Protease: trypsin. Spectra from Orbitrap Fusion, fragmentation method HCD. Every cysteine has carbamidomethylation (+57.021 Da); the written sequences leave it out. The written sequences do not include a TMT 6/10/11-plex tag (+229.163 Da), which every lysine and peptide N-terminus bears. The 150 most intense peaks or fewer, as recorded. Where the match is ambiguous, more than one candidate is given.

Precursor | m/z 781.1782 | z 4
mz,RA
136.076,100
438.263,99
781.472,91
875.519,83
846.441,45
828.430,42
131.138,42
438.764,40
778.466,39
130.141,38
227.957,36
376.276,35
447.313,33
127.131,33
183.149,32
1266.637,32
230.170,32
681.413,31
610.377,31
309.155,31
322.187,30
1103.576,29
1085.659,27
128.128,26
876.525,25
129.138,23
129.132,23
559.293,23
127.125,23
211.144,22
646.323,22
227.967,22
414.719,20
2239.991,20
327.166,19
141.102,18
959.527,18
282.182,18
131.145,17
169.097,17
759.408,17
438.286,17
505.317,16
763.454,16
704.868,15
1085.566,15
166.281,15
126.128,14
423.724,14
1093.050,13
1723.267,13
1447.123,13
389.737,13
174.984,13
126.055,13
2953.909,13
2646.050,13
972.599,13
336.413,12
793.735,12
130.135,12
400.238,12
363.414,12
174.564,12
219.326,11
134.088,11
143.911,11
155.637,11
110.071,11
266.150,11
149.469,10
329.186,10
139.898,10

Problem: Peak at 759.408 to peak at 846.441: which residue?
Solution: The observed gap, 87.033, agrees with the residue mass of serine (S), 87.032.

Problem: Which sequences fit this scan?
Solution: VDDSLSISGYYPTQPLAPLPPAYAK
Match confidence: 0.99
Other possibilities: none close

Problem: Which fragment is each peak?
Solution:
mz,ion
136.076,immonium Y
438.263,y6^2+
875.519,y6
846.441,b6
828.430,b6-H2O
131.138,tag reporter
438.764,y6^2+ iso1
778.466,y5
130.141,tag reporter
376.276,y1
447.313,y2
127.131,tag reporter
183.149,int. PL-CO
1266.637,b10
230.170,intact tag
681.413,y4
610.377,y3
309.155,int. PTQ-H2O
1103.576,b9
1085.659,y8
128.128,tag reporter
876.525,y6 iso1
129.138,tag reporter
129.132,tag reporter
559.293,b3
127.125,tag reporter
211.144,int. PL
646.323,b4
327.166,int. PTQ
141.102,int. AP-CO
959.527,b7
282.182,int. PLA
131.145,tag reporter
169.097,int. AP
759.408,b5
1085.566,b9-H2O
126.128,tag reporter
389.737,y5^2+
130.135,tag reporter
266.150,int. PPA

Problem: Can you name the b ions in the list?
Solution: b3, b4, b5, b6, b7, b9 and b10.

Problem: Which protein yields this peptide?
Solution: Jing interacting gene regulatory 1, isoform A (jigr1, Q9VBP5), residues 248 to 272.